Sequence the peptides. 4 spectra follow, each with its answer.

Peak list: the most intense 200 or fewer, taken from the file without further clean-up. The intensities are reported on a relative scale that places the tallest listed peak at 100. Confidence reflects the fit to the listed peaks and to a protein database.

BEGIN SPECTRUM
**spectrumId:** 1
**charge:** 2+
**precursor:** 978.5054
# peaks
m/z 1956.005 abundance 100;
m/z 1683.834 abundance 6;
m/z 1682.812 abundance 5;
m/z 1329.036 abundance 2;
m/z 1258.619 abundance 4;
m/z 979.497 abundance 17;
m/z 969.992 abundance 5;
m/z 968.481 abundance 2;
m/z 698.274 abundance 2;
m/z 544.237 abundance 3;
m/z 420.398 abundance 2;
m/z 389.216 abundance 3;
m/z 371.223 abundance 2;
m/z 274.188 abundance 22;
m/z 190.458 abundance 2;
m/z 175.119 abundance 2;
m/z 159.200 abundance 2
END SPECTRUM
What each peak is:
- 175.119: y1
- 274.188: y2
- 389.216: y3
- 544.237: b4
- 968.481: b8
- 969.992: parent-NH3 2+
- 1682.812: b15
- 1956.005: parent
First choice: EEREPLVDVIKGSDDVR 90%
Elemental formula: C82H138N24O31
Precursor mass error: +0.1 ppm
Bond coverage: 5 of 16
Protein's organism: Nitrososphaera viennensis

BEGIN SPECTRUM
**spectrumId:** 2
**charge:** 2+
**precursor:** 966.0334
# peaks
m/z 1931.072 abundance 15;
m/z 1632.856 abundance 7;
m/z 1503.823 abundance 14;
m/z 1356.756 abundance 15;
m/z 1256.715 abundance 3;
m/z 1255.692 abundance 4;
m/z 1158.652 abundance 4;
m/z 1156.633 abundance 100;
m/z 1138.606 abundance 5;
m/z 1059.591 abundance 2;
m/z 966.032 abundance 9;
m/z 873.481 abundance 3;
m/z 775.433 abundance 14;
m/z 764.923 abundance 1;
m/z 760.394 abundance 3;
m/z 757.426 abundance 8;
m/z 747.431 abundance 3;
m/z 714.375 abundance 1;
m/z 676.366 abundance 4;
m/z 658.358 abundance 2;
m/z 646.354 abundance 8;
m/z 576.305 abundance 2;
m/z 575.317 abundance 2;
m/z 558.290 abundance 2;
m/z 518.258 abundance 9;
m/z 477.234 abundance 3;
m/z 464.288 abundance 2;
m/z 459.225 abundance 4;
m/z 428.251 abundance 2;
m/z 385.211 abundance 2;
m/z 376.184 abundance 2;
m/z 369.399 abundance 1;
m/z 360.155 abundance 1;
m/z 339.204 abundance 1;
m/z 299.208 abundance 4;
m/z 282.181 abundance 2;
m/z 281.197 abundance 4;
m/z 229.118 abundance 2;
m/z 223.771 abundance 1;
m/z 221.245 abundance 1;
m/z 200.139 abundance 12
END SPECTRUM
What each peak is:
- 200.139: b2
- 229.118: internal VE
- 281.197: b3-H2O
- 282.181: b3-NH3
- 299.208: b3
- 376.184: internal VEF
- 385.211: internal TVPS
- 428.251: b4
- 477.234: internal VEFT
- 518.258: y5
- 558.290: b5-NH3
- 575.317: b5
- 646.354: y6
- 658.358: b6-H2O
- 676.366: b6
- 757.426: b7-H2O
- 760.394: y7
- 775.433: b7
- 873.481: y8
- 966.032: parent 2+
- 1059.591: y10
- 1138.606: y11-H2O
- 1156.633: y11
- 1255.692: y12
- 1356.756: y13
- 1503.823: y14
- 1632.856: y15
- 1931.072: parent
First choice: AKVEFTVPSVLNKGQGEK 99%
Elemental formula: C86H143N23O27
Precursor mass error: -0.1 ppm
Bond coverage: 11 of 17
Protein's organism: Nitrososphaera viennensis

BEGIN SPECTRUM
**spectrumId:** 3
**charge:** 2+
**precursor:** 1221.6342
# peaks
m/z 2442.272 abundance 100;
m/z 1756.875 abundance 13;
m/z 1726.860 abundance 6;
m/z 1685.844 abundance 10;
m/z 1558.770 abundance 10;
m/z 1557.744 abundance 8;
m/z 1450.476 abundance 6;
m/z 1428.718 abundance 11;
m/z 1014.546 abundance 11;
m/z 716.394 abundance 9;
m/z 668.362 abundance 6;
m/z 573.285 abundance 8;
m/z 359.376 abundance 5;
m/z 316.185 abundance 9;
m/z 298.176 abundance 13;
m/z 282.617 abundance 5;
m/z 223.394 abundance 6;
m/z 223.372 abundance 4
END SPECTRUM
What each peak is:
- 298.176: b3-H2O
- 316.185: b3
- 573.285: b6
- 668.362: b7-H2O
- 716.394: y7
- 1014.546: b10
- 1428.718: y13
- 1557.744: y14
- 1685.844: y15
- 1726.860: b16
- 1756.875: y16
First choice: TTIAGELAKEFGLTMYNGGDILK 90%
Elemental formula: C109H176N26O35S
Precursor mass error: +1.1 ppm
Bond coverage: 7 of 22
Protein's organism: Nitrososphaera viennensis

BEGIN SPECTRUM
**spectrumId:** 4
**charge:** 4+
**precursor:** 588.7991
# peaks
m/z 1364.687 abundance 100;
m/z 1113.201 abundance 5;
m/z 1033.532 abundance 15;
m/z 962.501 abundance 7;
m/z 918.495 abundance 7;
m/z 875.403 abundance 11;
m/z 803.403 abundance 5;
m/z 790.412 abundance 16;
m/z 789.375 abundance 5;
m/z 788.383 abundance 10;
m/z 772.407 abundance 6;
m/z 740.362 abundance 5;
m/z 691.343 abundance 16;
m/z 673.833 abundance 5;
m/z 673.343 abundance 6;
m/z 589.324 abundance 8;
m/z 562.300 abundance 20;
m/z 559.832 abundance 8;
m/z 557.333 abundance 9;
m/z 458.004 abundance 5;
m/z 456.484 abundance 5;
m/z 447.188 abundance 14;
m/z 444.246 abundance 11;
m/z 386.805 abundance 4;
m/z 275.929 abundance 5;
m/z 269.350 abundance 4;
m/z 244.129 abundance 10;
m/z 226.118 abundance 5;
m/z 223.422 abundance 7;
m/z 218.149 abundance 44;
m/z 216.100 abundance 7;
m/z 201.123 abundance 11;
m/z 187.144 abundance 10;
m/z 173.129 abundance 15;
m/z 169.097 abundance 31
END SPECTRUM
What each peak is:
- 169.097: internal PA
- 173.129: a2
- 201.123: b2
- 216.100: internal TN
- 218.149: y2
- 244.129: internal DK
- 444.246: b4
- 447.188: internal DPAY
- 557.333: b5
- 562.300: y6
- 691.343: y7
- 740.362: y14 2+
- 790.412: y8
- 1033.532: y10
- 1364.687: y13
First choice: LSDKITNTDPAYDKVEGMGVAK 99%
Elemental formula: C101H166N26O36S
Precursor mass error: -0.2 ppm
Bond coverage: 10 of 21
Protein's organism: Nitrososphaera viennensis

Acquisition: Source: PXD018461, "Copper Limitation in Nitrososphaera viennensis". Sample from Nitrososphaera viennensis EN76. Enzymatic digestion was performed using trypsin. What were the spectra measured on? Q Exactive Plus. Multiply charged fragments may be listed at their singly charged m/z, since the data were charge-deconvoluted.